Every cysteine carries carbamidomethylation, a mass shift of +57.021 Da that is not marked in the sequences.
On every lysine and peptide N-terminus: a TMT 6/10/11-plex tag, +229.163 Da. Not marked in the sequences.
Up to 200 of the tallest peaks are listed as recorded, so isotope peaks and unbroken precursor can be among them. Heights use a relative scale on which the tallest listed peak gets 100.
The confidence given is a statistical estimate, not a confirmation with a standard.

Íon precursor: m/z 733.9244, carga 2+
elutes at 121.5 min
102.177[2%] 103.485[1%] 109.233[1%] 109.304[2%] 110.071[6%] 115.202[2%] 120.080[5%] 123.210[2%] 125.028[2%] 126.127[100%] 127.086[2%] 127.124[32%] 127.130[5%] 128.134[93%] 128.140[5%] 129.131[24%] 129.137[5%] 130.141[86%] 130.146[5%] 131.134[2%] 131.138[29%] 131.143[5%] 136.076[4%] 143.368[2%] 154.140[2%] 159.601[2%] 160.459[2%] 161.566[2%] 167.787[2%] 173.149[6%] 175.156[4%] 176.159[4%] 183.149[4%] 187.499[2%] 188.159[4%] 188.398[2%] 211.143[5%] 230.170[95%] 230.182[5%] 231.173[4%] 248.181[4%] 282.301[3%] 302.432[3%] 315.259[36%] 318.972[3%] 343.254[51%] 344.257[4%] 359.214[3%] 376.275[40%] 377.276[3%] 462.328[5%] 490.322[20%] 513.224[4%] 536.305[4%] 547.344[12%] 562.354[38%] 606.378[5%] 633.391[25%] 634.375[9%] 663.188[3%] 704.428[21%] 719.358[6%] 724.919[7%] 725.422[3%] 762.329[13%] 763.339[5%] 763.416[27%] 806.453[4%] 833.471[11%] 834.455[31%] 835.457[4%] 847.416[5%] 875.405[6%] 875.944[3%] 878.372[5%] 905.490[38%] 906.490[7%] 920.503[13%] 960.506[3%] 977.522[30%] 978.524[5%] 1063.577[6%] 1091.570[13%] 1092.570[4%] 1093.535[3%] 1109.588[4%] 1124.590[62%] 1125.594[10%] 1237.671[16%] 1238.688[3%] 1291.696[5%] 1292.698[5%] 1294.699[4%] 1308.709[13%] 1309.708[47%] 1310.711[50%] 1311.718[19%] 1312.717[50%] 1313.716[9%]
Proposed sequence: IFGSEAAWK
Reliability: 99%
Alternative assignments: none in contention
PTMs: only the fixed ones | Molecular formula: C64[13C]8H109N13[15N]2O17 | Calculated mass: 1465.8335 Da | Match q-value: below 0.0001 | Source protein: Very long-chain specific acyl-CoA dehydrogenase, mitochondrial (ACADVL, A0ABI7XMS7) | Location: 420-428 | Protein's organism: Felis catus | Measured neutral mass: 1465.834 Da | Order not fixed by the main ion series: none
Fragment ions: 120.080 [imm. F] | 126.127 [reporter ion] | 127.124 [reporter ion] | 127.130 [reporter ion] | 128.134 [reporter ion] | 128.140 [reporter ion] | 129.131 [reporter ion] | 129.137 [reporter ion] | 130.141 [reporter ion] | 130.146 [reporter ion] | 131.134 [reporter ion] | 131.138 [reporter ion] | 131.143 [reporter ion] | 230.170 [cleaved tag] | 231.173 [cleaved tag iso1] | 315.259 [a1] | 343.254 [b1] | 344.257 [b1 iso1] | 376.275 [y1] | 377.276 [y1 iso1] | 462.328 [a2] | 490.322 [b2] | 547.344 [b3] | 562.354 [y2] | 606.378 [a4] | 633.391 [y3] | 634.375 [b4] | 704.428 [y4] | 724.919 [prec-H2O²⁺] | 725.422 [prec-H2O²⁺ iso1] | 763.416 [b5] | 833.471 [y5] | 834.455 [b6] | 835.457 [b6 iso1] | 905.490 [b7] | 906.490 [b7 iso1] | 920.503 [y6] | 977.522 [y7] | 978.524 [y7 iso1] | 1063.577 [a8] | 1091.570 [b8] | 1092.570 [b8 iso1] | 1124.590 [y8] | 1125.594 [y8 iso1]

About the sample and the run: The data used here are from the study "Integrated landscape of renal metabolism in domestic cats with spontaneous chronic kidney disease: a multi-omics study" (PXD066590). The sample material stems from Felis catus. The study profiles metabolic reprogramming in the kidneys of domestic cats with spontaneous chronic kidney disease, comparing healthy controls, early-stage (IRIS 1/2) and late-stage (IRIS 3/4) CKD. Renal cortex and medulla proteomes were measured with TMT 6-plex multiplexing, with pooled reference channels in every set, alongside serum metabolomics and tissue RNA-seq. Conditions of this sample: material: kidney cortex. Proteins were digested with trypsin. MS instrument: Orbitrap Fusion Lumos.